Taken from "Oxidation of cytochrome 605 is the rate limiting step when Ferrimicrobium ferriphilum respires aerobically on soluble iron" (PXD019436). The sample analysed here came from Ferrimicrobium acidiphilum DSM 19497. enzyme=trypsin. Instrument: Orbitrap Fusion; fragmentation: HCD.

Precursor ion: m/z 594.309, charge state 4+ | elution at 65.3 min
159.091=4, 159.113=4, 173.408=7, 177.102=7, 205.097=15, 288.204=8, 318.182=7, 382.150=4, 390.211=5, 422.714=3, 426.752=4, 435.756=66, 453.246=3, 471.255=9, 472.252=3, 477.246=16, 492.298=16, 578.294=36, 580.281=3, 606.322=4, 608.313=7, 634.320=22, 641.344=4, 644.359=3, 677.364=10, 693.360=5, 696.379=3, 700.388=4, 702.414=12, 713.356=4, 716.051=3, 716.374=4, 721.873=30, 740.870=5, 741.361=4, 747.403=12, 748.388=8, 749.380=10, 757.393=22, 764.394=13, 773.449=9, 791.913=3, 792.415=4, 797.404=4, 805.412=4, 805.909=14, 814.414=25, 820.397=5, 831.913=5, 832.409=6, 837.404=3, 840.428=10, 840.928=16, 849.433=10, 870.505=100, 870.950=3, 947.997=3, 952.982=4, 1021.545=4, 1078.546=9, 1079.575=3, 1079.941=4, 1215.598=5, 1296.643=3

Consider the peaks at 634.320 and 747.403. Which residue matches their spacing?
The gap comes to 113.083. The residue that fits is leucine or isoleucine (L/I), residue mass 113.084.

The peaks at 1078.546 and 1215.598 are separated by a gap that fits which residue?
The difference is 137.052, which corresponds to histidine (H), residue mass 137.059.

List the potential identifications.
NDKLYINAGGIHGSGLSVTSGWK
Estimated confidence: very high, 99%

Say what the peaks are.
390.211 (y3) | 477.246 (y4) | 578.294 (y5) | 677.364 (y6) | 764.394 (y7) | 1021.545 (y10) | 1078.546 (y11) | 1215.598 (y12) | 608.313 (y12^2) | 693.360 (y14^2) | 721.873 (y15^2) | 757.393 (y16^2) | 814.414 (y17^2) | 870.950 (y18^2) | 471.255 (b4) | 634.320 (b5) | 747.403 (b6) | 749.380 (b15^2) | 805.909 (b16^2) | 849.433 (b17^2) | 713.356 (y15-NH3^2) | 748.388 (y16-H2O^2) | 805.412 (y17-H2O^2) | 453.246 (b4-H2O) | 422.714 (b7-NH3^2) | 740.870 (b15-NH3^2) | 797.404 (b16-NH3^2) | 840.428 (b17-H2O^2) | 840.928 (b17-NH3^2) | 606.322 (a5) | 159.091 (W immonium)
Another precursor seems to contribute: GFLPASLVDLR, charge 2, m/z 594.34; its peaks: 205.097 (b2) | 288.204 (y2) | 318.182 (b3) | 702.414 (y6) | 773.449 (y7) | 870.505 (y8)